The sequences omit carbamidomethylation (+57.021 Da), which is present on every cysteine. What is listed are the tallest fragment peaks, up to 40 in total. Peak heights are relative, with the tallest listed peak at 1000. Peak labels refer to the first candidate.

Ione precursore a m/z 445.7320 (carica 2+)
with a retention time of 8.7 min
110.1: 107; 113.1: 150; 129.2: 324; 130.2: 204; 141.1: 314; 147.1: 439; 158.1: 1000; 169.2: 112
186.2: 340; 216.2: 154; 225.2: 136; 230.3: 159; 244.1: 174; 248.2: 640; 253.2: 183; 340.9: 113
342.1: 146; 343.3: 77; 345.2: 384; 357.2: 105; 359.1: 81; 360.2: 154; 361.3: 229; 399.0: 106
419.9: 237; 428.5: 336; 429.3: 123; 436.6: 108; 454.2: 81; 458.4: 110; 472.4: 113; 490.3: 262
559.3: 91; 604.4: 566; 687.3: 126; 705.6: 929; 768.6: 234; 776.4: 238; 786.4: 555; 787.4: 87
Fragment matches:
* 147.1 = y1 +K
* 248.2 = y2 +T
* 361.3 = y3 +L
* 490.3 = y4 +E
* 604.4 = y5 +N
* 705.6 = y6 +T
* 776.4 = y7 +A
* 186.2 = b2 +NA
* 129.2 = y1-H2O
* 343.3 = y3-H2O
* 169.2 = b2-NH3
* 158.1 = a2
Match: NATNELTK
Confidence in the match: secure, 99%
Modifications: none
Monoisotopic mass: 889.4505 Da
Bonds covered: 7 of 7
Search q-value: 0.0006
From protein: Centlein (CNTLN, Q9NXG0)
Location: 1103-1110
Protein's organism: Homo sapiens
Observed mass: 889.449 Da
Residues whose order the peaks leave open: none

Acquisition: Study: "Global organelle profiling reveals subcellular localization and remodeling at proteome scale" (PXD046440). The study's record names Homo sapiens and Human coronavirus OC43. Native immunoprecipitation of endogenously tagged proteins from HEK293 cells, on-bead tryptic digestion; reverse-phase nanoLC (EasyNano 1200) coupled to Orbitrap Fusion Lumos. Conditions of this sample: strain: HEK293; material: cells. Protease for the digest: trypsin. Fragmentation: HCD; instrument: Orbitrap Fusion Lumos. Fragment m/z values are accurate only to about 0.5.